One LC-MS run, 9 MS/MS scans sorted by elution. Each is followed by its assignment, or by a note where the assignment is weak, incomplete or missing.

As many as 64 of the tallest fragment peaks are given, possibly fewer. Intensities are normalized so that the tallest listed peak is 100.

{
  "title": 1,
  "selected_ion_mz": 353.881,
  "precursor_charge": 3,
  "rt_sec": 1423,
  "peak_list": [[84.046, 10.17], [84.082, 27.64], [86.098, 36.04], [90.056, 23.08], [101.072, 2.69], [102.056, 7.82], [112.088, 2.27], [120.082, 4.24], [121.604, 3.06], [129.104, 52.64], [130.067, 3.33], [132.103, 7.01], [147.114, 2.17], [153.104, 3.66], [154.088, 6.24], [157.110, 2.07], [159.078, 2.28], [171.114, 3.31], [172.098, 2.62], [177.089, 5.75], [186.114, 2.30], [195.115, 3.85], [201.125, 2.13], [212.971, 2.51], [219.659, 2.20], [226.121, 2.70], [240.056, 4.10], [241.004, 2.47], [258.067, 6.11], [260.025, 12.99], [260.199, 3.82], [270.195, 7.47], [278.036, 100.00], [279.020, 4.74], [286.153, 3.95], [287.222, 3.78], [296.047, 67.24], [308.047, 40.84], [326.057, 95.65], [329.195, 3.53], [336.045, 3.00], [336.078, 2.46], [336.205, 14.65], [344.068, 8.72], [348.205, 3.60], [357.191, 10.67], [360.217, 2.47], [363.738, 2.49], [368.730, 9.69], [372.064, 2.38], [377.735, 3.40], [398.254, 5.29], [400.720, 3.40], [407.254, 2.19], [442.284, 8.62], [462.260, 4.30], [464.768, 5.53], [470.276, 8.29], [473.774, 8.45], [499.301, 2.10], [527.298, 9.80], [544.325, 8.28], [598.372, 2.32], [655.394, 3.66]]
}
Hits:
1. REALKSDKL, 0.90
PTMs: none
Bonds covered: 6 of 8
Organism: Homo sapiens
Residues the ladder does not order: R1-E2, S6-D7
Matched peaks: 84.046 -> Imm-E-18, 84.082 -> Imm-K-17, 86.098 -> Imm-L/I, 102.056 -> Imm-E, 112.088 -> Imm-R-17, 132.103 -> y1, 260.199 -> y2, 286.153 -> b2, 329.195 -> a3, 348.205 -> precursor-17^3, 357.191 -> b3, 400.720 -> b7^2, 442.284 -> a4, 462.260 -> y4, 464.768 -> b8^2, 470.276 -> b4, 598.372 -> b5

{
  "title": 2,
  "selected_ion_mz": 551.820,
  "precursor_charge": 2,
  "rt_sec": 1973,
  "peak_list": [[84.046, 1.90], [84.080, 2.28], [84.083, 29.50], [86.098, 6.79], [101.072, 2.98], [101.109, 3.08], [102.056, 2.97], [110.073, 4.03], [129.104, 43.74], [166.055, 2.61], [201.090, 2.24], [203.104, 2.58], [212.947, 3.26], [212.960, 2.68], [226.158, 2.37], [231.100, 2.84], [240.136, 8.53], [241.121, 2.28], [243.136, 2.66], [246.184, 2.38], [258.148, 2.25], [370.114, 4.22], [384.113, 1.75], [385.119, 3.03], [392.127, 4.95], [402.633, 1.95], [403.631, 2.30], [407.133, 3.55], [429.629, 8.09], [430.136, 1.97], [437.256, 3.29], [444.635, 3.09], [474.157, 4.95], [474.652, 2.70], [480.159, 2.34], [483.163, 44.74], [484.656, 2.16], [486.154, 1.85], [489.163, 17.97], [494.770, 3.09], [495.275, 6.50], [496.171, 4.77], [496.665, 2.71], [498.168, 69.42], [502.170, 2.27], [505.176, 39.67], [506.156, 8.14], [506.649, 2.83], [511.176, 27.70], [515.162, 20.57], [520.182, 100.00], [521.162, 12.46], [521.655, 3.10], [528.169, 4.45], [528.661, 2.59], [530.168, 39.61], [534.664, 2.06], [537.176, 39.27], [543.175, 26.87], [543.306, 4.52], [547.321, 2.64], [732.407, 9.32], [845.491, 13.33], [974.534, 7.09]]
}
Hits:
1. KELGQTGTRL, 0.90
PTMs: none
Bonds covered: 4 of 9
Organism: Homo sapiens
Residues the ladder does not order: G4-Q5, T6-L10
Matched peaks: 84.046 -> Imm-E-18, 84.083 -> Imm-K-17, 86.098 -> Imm-L/I, 101.072 -> Imm-Q, 101.109 -> a1, 102.056 -> Imm-E, 240.136 -> b2-18, 241.121 -> b2-17, 258.148 -> b2, 543.306 -> precursor-17^2, 547.321 -> y5, 732.407 -> y7, 845.491 -> y8, 974.534 -> y9

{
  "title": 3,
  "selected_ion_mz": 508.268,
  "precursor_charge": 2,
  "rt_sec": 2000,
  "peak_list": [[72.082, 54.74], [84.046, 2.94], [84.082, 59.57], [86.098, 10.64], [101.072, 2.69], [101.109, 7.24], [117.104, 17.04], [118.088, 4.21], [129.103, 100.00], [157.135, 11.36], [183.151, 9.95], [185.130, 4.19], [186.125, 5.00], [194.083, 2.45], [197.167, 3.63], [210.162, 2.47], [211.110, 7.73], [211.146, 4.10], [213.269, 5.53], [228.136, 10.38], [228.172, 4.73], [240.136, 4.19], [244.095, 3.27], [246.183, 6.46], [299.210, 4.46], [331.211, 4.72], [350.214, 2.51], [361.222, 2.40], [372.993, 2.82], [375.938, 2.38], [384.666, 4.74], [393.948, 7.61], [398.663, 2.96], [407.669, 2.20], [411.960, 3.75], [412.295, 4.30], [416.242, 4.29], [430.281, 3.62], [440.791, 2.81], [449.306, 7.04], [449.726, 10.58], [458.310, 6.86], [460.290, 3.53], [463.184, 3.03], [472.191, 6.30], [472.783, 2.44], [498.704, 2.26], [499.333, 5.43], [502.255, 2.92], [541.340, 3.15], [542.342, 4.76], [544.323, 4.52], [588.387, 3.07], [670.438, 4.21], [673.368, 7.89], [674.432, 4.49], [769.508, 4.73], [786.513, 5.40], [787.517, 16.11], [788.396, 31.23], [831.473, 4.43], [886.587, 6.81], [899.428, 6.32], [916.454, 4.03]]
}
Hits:
1. VQDENVRGV, 0.99
PTMs: none
Bonds covered: 7 of 8
Organism: Homo sapiens
Residues the ladder does not order: R7-G8
Matched peaks: 72.082 -> Imm-V, 84.046 -> Imm-E-18, 101.072 -> Imm-Q, 118.088 -> y1, 211.110 -> b2-17, 228.136 -> b2, 331.211 -> y3, 430.281 -> y4, 449.726 -> b8^2, 544.323 -> y5, 673.368 -> y6, 788.396 -> y7, 899.428 -> y8-17, 916.454 -> y8

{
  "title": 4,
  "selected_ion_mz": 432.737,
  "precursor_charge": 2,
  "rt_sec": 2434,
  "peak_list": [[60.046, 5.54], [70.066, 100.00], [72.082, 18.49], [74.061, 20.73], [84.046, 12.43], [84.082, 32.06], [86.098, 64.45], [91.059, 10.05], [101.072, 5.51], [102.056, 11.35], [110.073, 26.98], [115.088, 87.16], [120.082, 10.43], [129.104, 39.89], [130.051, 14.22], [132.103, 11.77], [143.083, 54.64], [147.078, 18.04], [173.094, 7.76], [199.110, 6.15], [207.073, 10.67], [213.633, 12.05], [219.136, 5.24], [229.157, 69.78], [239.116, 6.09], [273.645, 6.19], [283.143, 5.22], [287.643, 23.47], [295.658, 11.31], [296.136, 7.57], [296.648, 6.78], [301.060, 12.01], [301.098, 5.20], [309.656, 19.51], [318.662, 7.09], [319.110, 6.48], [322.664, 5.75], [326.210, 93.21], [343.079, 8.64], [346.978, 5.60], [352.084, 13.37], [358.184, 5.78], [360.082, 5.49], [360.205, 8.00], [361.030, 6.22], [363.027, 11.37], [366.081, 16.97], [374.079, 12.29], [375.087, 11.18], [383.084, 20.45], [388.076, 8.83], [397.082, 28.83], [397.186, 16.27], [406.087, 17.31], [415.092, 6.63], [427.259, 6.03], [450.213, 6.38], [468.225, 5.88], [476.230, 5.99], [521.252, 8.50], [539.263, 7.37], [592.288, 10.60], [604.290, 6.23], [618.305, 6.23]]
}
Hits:
1. AATGHTPPL, 0.99
PTMs: none
Bonds covered: 5 of 8
Organism: Homo sapiens
Residues the ladder does not order: T3-H5
Matched peaks: 70.066 -> Imm-P, 74.061 -> Imm-T, 86.098 -> Imm-L/I, 110.073 -> Imm-H, 115.088 -> a2, 132.103 -> y1, 143.083 -> b2, 173.094 -> internal-AT, 199.110 -> internal-TP, 229.157 -> y2, 239.116 -> internal-HT, 283.143 -> b4-18, 296.136 -> internal-TGH, 309.656 -> b7-18^2, 318.662 -> b7^2, 326.210 -> y3, 358.184 -> b8-18^2, 397.186 -> internal-TGHT, 427.259 -> y4, 521.252 -> b6-18, 539.263 -> b6, 618.305 -> b7-18

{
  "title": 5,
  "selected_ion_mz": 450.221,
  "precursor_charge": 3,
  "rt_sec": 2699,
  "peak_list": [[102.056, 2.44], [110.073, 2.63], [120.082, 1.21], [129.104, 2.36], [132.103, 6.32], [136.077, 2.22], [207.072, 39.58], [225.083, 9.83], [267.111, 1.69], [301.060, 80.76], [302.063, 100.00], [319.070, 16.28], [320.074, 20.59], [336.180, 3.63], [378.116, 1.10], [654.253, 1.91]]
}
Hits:
1. HESTEGKVGYEL, 0.60
Matched peaks: 102.056 -> Imm-E, 110.073 -> Imm-H, 132.103 -> y1, 136.077 -> Imm-Y, 267.111 -> b2

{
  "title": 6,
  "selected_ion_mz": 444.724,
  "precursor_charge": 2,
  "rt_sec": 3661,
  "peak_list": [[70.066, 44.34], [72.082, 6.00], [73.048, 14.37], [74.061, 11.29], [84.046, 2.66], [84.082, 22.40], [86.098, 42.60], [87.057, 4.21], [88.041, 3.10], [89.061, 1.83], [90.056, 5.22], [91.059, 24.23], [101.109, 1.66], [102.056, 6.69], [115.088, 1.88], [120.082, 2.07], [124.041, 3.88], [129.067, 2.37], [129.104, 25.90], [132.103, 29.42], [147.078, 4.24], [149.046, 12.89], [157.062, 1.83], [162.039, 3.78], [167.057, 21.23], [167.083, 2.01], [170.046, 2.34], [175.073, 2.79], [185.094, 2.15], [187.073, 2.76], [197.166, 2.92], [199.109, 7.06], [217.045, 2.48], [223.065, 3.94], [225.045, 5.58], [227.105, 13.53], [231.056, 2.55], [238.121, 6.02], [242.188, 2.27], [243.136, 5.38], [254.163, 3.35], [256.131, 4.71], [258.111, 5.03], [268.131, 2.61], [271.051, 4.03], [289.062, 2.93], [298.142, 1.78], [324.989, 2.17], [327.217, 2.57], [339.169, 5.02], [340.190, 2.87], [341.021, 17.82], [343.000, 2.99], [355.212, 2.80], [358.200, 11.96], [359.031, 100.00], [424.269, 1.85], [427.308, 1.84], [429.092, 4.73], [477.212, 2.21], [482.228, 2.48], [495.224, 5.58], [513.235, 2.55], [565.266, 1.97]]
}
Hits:
1. SSTPSAPEL, 0.90
PTMs: none
Bonds covered: 3 of 8
Organism: Homo sapiens
Residues the ladder does not order: T3-A6, P7-E8
Matched peaks: 70.066 -> Imm-P, 74.061 -> Imm-T, 84.046 -> Imm-E-18, 86.098 -> Imm-L/I, 102.056 -> Imm-E, 132.103 -> y1, 147.078 -> a2, 157.062 -> b2-18, 175.073 -> b2, 238.121 -> internal-PSA-18, 243.136 -> y2-18, 256.131 -> internal-PSA, 258.111 -> b3-18, 298.142 -> internal-APE, 340.190 -> y3-18, 358.200 -> y3, 482.228 -> internal-PSAPE, 513.235 -> b6-18

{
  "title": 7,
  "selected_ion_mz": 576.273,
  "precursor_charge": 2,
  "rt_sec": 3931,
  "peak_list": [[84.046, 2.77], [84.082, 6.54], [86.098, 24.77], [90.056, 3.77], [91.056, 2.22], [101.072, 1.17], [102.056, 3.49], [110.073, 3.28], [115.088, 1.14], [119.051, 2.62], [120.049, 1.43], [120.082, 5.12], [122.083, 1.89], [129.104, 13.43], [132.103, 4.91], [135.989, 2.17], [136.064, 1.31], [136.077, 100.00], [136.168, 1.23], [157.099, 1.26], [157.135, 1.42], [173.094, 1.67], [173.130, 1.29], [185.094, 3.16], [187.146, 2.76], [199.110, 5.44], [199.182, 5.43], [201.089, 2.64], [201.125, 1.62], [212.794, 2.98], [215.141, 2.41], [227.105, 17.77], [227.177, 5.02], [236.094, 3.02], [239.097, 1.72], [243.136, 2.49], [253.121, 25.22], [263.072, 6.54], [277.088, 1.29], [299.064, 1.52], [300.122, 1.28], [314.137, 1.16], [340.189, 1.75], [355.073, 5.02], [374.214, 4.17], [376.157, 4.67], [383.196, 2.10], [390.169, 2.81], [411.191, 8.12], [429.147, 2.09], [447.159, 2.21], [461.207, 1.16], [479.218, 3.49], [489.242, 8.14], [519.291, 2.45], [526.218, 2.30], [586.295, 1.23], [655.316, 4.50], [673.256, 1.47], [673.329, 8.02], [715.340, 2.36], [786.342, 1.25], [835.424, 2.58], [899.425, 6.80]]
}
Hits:
1. ILM[Oxidation]DPSPEYA, 0.99
PTMs: oxidation on M3
Bonds covered: 7 of 9
Organism: Homo sapiens
Residues the ladder does not order: P7-E8
Matched peaks: 84.046 -> Imm-E-18, 86.098 -> Imm-L/I, 90.056 -> y1, 102.056 -> Imm-E, 136.077 -> Imm-Y, 157.099 -> internal-PS-28, 185.094 -> internal-PS, 199.110 -> internal-PE-28, 199.182 -> a2, 227.105 -> internal-PE, 227.177 -> b2, 253.121 -> y2, 263.072 -> internal-M[Oxidation]D, 300.122 -> internal-DPS, 314.137 -> internal-SPE, 374.214 -> b3, 376.157 -> internal-LM[Oxidation]D, 390.169 -> internal-PEY, 411.191 -> internal-PSPE, 447.159 -> internal-M[Oxidation]DPS, 461.207 -> y4-18, 479.218 -> y4, 489.242 -> b4, 586.295 -> b5, 655.316 -> b6-18, 673.329 -> b6, 835.424 -> b8-64, 899.425 -> b8

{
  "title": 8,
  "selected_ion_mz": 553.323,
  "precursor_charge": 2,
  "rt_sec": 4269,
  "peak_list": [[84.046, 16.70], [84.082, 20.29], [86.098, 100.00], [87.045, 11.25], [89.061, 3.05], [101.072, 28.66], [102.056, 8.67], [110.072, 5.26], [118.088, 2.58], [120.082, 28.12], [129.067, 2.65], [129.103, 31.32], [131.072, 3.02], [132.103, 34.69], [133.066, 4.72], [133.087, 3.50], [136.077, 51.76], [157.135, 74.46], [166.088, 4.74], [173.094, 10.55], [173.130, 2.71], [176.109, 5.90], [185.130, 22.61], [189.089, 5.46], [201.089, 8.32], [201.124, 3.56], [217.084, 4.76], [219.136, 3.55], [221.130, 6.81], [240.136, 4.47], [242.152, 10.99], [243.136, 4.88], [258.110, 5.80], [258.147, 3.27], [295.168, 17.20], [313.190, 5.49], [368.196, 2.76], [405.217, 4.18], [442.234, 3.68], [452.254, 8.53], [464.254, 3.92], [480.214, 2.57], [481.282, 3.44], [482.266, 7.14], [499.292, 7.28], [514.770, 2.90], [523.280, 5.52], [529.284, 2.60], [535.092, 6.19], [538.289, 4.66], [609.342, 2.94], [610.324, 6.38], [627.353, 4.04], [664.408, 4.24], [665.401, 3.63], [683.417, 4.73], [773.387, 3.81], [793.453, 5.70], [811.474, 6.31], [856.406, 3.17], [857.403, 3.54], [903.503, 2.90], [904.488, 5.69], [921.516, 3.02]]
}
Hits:
1. ALQEKLQYL, 0.99
PTMs: none
Bonds covered: 6 of 8
Organism: Homo sapiens
Residues the ladder does not order: A1-L2, K5-L6
Matched peaks: 84.046 -> Imm-E-18, 84.082 -> Imm-K-17, 86.098 -> Imm-L/I, 101.072 -> Imm-Q, 102.056 -> Imm-E, 132.103 -> y1, 136.077 -> Imm-Y, 157.135 -> a2, 185.130 -> b2, 240.136 -> internal-EK-18, 242.152 -> internal-LQ, 258.110 -> internal-QE, 258.147 -> internal-EK, 295.168 -> y2, 313.190 -> b3, 405.217 -> y3-18, 442.234 -> b4, 452.254 -> y7-18^2, 499.292 -> internal-LQEK, 664.408 -> y5, 665.401 -> b6-18, 683.417 -> b6, 793.453 -> y6, 811.474 -> b7, 903.503 -> y7-18, 904.488 -> y7-17, 921.516 -> y7

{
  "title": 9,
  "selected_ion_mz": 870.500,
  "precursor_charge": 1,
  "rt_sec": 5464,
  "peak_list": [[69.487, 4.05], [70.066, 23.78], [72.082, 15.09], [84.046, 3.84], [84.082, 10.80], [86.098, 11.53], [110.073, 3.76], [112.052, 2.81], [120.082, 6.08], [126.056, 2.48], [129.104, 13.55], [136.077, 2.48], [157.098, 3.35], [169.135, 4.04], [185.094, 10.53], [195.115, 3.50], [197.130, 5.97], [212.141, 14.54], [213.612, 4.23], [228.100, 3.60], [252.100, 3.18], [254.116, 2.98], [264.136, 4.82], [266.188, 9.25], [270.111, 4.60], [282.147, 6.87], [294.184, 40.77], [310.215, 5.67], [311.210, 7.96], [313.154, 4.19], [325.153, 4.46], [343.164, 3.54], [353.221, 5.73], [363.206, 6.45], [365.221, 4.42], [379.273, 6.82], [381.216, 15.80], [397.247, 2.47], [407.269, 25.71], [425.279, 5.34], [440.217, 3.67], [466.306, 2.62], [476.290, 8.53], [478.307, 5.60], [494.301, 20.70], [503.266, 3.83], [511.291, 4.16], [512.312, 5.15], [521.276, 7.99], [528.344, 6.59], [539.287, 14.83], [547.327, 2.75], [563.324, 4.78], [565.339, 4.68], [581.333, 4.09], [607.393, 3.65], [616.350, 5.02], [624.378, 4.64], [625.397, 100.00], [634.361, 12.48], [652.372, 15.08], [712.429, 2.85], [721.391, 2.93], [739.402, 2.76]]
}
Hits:
1. ASSPPVLSL, 0.99
PTMs: none
Bonds covered: 7 of 8
Organism: Homo sapiens
Residues the ladder does not order: A1-S2
Matched peaks: 70.066 -> Imm-P, 72.082 -> Imm-V, 86.098 -> Imm-L/I, 157.098 -> internal-SP-28, 169.135 -> internal-PV-28, 185.094 -> internal-SP, 195.115 -> internal-PP, 197.130 -> internal-PV, 264.136 -> internal-SPP-18, 282.147 -> internal-SPP, 294.184 -> internal-PPV, 310.215 -> internal-PVL, 325.153 -> b4-18, 343.164 -> b4, 381.216 -> internal-SPPV, 397.247 -> internal-PVLS, 407.269 -> internal-PPVL, 440.217 -> b5, 494.301 -> internal-PPVLS, 511.291 -> a6, 521.276 -> b6-18, 528.344 -> y5, 539.287 -> b6, 624.378 -> a7, 625.397 -> y6, 634.361 -> b7-18, 652.372 -> b7, 712.429 -> y7, 721.391 -> b8-18, 739.402 -> b8

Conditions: The material is from Homo sapiens. HLA-I complexes immunoprecipitated with cross-linked W6/32 antibody from 10^8 cells, C18 desalting, iRT spike-in; Easy-nLC 1200 with 450 mm C18 column, 120 min gradient, Q Exactive HF-X, DDA Top20 and DIA. Conditions of this sample: strain: HAP1; material: cultured cells; extract: HLA class I immunopeptides (W6/32 immunoprecipitation). No protease step here; the peptides were measured undigested. The peptide ions were fragmented by HCD.